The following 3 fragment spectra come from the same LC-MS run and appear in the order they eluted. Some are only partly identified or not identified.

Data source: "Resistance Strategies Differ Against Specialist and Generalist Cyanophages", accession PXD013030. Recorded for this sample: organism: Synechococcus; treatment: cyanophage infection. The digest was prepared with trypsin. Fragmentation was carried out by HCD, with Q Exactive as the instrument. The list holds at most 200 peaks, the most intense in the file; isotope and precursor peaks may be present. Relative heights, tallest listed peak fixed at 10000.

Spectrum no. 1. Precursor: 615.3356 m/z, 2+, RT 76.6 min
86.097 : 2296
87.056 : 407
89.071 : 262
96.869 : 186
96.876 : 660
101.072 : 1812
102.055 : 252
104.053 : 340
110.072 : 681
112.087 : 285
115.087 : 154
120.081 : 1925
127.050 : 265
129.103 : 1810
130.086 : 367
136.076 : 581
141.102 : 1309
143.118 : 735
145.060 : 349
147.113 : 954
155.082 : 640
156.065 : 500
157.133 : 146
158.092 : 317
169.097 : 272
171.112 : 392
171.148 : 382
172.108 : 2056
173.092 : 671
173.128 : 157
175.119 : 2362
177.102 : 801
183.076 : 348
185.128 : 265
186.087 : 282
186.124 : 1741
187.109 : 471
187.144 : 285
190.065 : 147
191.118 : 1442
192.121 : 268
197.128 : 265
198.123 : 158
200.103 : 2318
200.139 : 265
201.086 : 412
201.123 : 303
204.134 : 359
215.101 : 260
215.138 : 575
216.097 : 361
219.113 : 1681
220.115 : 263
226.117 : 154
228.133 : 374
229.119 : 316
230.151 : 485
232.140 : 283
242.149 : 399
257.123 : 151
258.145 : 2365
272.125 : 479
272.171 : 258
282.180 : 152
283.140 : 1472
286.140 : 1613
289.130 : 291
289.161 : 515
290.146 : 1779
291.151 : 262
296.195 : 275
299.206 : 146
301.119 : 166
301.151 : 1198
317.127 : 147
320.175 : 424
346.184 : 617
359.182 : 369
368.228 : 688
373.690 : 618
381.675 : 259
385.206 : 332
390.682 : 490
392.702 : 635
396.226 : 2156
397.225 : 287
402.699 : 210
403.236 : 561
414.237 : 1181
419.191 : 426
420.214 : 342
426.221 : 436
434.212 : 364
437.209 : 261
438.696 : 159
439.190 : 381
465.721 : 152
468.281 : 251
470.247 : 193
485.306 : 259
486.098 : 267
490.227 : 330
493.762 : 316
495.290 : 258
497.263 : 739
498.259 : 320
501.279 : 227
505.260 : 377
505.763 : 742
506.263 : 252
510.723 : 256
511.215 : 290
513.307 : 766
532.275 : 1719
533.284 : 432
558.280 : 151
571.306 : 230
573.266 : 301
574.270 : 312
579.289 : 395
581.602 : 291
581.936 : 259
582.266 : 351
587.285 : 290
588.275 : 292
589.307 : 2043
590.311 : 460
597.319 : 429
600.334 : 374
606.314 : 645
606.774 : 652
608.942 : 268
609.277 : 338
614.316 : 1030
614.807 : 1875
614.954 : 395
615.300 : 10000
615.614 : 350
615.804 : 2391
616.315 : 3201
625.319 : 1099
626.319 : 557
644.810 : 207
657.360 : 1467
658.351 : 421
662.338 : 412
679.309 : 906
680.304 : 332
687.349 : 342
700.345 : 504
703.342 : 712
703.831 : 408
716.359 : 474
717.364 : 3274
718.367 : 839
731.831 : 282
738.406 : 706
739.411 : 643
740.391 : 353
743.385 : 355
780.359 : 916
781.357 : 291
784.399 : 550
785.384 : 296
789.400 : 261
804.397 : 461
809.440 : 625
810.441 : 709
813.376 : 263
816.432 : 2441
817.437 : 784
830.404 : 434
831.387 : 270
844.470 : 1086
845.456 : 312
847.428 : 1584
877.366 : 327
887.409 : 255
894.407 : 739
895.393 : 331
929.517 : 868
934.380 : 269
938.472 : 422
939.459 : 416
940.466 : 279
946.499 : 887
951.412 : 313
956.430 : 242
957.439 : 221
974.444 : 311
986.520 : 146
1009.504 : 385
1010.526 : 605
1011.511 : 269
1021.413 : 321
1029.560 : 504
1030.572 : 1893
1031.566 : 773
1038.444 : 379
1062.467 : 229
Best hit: [Carbamidomethyl]-AATLVQGSVGGGR, 75%
Fragment annotation: imm L/I at 86.097, a_1 at 101.072, imm R-NH3 at 112.087, y_1-NH3 at 158.092, a_2 at 172.108, y_1 at 175.119, b_2 at 200.103, y_2 at 232.140, b_3-H2O at 283.140, y_3 at 289.161, b_3 at 301.151, y_4 at 346.184, y_8++ at 359.182, b_4-H2O at 396.226, b_4 at 414.237, a_5 at 485.306, b_5-H2O at 495.290, b_5 at 513.307, y_7 at 589.307, y_7 isotope at 590.311, y_8-NH3 at 700.345, y_8 at 717.364, y_8 isotope at 718.367, y_9 at 816.432, y_9 isotope at 817.437, y_10 at 929.517, y_11 at 1030.572

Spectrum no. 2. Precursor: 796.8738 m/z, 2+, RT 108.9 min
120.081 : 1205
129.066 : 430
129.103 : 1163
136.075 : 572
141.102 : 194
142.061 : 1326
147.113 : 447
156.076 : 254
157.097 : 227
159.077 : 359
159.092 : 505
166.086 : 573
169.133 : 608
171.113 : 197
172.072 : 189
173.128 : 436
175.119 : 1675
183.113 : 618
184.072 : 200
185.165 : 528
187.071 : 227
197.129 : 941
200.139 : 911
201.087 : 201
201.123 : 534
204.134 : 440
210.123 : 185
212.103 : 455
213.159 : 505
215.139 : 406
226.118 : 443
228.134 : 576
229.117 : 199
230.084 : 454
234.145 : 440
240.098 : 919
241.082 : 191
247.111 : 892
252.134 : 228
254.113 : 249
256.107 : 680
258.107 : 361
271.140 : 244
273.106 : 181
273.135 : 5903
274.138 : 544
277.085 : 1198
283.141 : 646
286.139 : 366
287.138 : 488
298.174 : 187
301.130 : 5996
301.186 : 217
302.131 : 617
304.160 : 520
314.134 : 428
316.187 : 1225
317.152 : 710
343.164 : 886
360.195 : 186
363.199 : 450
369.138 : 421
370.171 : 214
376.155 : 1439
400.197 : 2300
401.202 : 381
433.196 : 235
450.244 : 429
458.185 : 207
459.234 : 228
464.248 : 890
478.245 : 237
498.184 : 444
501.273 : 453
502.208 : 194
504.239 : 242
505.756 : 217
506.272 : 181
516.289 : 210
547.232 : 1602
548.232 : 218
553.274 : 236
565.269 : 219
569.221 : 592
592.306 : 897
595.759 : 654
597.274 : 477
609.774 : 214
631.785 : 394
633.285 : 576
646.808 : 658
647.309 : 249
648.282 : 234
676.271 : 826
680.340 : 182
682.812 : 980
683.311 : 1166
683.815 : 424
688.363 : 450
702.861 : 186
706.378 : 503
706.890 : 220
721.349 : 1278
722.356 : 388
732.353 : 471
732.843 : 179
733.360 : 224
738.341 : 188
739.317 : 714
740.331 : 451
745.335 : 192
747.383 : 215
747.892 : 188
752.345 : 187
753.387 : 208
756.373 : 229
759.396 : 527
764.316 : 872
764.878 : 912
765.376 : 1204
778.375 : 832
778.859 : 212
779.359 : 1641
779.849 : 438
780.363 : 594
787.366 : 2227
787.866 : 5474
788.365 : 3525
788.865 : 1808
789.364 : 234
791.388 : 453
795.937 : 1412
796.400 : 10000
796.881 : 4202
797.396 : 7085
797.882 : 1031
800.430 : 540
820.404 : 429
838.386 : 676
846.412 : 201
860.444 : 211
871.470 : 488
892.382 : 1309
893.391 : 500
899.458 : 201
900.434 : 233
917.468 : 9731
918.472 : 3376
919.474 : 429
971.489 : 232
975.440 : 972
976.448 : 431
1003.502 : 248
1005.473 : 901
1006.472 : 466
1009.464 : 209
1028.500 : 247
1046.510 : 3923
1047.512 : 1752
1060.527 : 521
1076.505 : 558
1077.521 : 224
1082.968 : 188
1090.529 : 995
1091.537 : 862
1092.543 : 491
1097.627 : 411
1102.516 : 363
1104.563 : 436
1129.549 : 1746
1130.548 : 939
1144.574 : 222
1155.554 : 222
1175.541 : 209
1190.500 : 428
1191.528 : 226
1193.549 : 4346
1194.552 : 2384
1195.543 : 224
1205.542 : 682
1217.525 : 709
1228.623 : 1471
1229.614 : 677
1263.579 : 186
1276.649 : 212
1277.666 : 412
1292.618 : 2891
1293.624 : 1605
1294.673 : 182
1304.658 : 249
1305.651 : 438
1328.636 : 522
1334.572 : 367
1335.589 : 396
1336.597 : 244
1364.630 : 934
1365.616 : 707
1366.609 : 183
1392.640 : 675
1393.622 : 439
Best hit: [Carbamidomethyl]-GWVM[Oxidation]EPVEQTTSR, 70%
Fragment annotation: imm W at 159.092, internal-PV-CO at 169.133, y_1 at 175.119, internal-PV at 197.129, internal-VE-CO at 201.123, internal-VE at 229.117, internal-EQ-H2O at 240.098, internal-VM[Oxidation] at 247.111, internal-EQ at 258.107, a_2 at 273.135, a_2 isotope at 274.138, internal-M[Oxidation]E at 277.085, b_2 at 301.130, b_2 isotope at 302.131, y_3 at 363.199, internal-VM[Oxidation]E at 376.155, b_3 at 400.197, b_3 isotope at 401.202, y_8++ at 459.234, y_4 at 464.248, b_4 at 547.232, b_4 isotope at 548.232, y_5 at 592.306, y_10++ at 597.274, y_11++ at 646.808, y_11++ isotope at 647.309, a_5 at 648.282, b_5 at 676.271, y_6 at 721.349, y_6 isotope at 722.356, p-CH4SO++ at 764.878, p-CH4SO++ isotope at 765.376, p-H2O++ at 787.866, p-H2O++ isotope at 788.365, p-H2O++ 2nd isotope at 788.865, p-H2O++ 3rd isotope at 789.364, y_7 at 820.404, y_8-H2O at 899.458, y_8-NH3 at 900.434, y_8 at 917.468, y_8 isotope at 918.472, y_8 2nd isotope at 919.474, y_9-H2O at 1028.500, y_9 at 1046.510, y_9 isotope at 1047.512, y_10-CH4SO at 1129.549, y_10-CH4SO isotope at 1130.548, y_10-H2O at 1175.541, y_10 at 1193.549, y_10 isotope at 1194.552, y_11-CH4SO at 1228.623, y_11 at 1292.618, y_11 isotope at 1293.624

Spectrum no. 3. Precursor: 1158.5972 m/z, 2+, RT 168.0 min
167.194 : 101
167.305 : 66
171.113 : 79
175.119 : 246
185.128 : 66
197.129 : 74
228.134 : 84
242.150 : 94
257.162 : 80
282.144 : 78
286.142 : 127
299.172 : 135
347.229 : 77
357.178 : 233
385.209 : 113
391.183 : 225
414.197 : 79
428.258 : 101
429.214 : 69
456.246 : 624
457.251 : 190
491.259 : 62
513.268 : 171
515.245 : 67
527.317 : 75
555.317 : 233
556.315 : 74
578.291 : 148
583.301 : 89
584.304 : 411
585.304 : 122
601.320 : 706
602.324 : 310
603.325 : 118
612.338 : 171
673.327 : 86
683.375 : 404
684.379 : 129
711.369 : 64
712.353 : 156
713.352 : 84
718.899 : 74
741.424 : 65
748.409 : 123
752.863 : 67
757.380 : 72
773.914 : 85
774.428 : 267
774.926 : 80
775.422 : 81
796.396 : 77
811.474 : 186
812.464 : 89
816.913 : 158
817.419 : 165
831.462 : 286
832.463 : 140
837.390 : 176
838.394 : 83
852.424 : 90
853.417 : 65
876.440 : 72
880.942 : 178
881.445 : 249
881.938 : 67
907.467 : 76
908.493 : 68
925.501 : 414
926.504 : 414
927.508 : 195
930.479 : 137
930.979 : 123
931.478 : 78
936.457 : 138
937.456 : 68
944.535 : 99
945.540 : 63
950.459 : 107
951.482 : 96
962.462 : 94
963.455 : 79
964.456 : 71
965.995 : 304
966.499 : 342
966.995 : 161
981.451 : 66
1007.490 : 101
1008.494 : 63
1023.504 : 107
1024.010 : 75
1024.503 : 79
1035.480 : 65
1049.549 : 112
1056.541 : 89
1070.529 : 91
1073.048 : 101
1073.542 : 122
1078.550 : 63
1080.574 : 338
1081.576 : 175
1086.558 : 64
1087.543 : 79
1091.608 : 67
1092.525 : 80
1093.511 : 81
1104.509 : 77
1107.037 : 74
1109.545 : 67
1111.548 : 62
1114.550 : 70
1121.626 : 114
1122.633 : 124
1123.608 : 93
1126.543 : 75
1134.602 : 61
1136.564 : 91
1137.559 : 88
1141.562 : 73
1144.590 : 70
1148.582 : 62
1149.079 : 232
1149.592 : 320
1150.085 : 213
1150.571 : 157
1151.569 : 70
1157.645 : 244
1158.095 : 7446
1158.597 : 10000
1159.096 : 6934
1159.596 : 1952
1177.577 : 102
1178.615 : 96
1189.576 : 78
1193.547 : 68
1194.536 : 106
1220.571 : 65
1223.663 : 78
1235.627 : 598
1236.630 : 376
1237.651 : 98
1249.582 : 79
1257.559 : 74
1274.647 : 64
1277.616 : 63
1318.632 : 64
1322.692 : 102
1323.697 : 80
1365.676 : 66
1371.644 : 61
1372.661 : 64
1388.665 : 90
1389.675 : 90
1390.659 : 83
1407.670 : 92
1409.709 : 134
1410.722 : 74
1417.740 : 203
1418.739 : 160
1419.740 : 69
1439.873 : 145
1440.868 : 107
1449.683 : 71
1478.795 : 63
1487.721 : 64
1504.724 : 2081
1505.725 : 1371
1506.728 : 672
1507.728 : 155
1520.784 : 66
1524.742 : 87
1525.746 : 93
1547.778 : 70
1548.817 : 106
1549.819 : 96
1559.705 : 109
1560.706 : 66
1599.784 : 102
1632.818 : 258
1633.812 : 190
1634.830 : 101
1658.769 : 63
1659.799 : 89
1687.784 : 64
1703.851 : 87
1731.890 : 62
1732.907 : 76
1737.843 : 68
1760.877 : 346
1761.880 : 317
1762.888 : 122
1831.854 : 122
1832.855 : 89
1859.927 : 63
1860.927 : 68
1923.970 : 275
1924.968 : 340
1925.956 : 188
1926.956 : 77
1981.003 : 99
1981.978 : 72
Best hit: VAVDAVGAKPGDWVIC[Carbamidomethyl]VSSSAAR selected as M+1, 99%
Order not shown by the fragments: V1-A2, G11-D12, V14-I15, C16-V17, S19-A22
Fragment annotation: b_2 at 171.113, y_1 at 175.119, internal-AVG at 228.134, internal-GAK at 257.162, internal-AVD at 286.142, internal-AVGA at 299.172, internal-AVDA at 357.178, b_4 at 385.209, b_5 at 456.246, b_5 isotope at 457.251, y_5 at 491.259, a_6 at 527.317, b_6 at 555.317, b_6 isotope at 556.315, y_6 at 578.291, b_7 at 612.338, b_8 at 683.375, b_8 isotope at 684.379, y_14++ at 752.863, b_9 at 811.474, y_15++ at 816.913, y_15++ isotope at 817.419, y_8 at 837.390, y_8 isotope at 838.394, y_16++ at 852.424, y_17++ at 880.942, y_17++ isotope at 881.445, y_18++ at 930.479, y_18++ isotope at 930.979, y_18++ 2nd isotope at 931.478, y_19++ at 965.995, y_19++ isotope at 966.499, y_19++ 2nd isotope at 966.995, y_20++ at 1023.504, y_20++ isotope at 1024.010, y_20++ 2nd isotope at 1024.503, y_10 at 1049.549, y_21++ at 1073.048, y_21++ isotope at 1073.542, b_12 at 1080.574, b_12 isotope at 1081.576, p-H2O++ at 1149.079, p++ at 1158.095, p++ isotope at 1158.597, p++ 2nd isotope at 1159.096, p++ 3rd isotope at 1159.596, y_11 at 1235.627, y_11 isotope at 1236.630, y_13-NH3 at 1390.659, y_13 at 1407.670, b_15 at 1478.795, y_14 at 1504.724, y_14 isotope at 1505.725, y_14 2nd isotope at 1506.728, y_14 3rd isotope at 1507.728, y_15 at 1632.818, y_15 isotope at 1633.812, y_16 at 1703.851, y_17 at 1760.877, y_17 isotope at 1761.880, y_17 2nd isotope at 1762.888, y_18 at 1859.927, y_18 isotope at 1860.927, b_20-H2O at 1981.003, b_20-NH3 at 1981.978